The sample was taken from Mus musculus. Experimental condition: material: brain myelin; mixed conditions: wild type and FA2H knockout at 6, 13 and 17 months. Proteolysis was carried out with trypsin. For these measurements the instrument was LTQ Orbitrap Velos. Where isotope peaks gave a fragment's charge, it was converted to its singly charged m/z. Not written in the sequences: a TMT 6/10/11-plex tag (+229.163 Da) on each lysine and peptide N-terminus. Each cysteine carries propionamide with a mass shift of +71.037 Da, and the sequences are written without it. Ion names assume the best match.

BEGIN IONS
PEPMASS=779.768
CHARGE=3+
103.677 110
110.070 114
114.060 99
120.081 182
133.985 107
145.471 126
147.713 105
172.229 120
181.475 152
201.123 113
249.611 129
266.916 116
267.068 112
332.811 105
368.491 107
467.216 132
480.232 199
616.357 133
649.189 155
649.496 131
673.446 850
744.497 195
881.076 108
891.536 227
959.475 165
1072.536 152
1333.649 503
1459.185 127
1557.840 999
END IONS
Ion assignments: 673.446 (y4), 891.536 (y6), 616.357 (b4), 959.475 (b7), 1072.536 (b8), 1333.649 (b10), 120.081 (immonium F)
Proposed sequence: SLADDNNLNFLFAPLSK (good)
PTMs: only the fixed ones
Chemical formula: C101[13C]8H171N23[15N]2O31
Monoisotopic mass: 2336.2782 Da
Explained intensity: 38%
Cleavages seen: 6 of 16
Protein: Cyclin-Y-like protein 1 (Ccnyl1, D3YUJ3)
Position in protein: 306-322
Species: Mus musculus
Observed mass: 2336.282 Da
Residues whose order the peaks leave open: S1-D4, D5-N7, N9-F10, F12-A13, P14-K17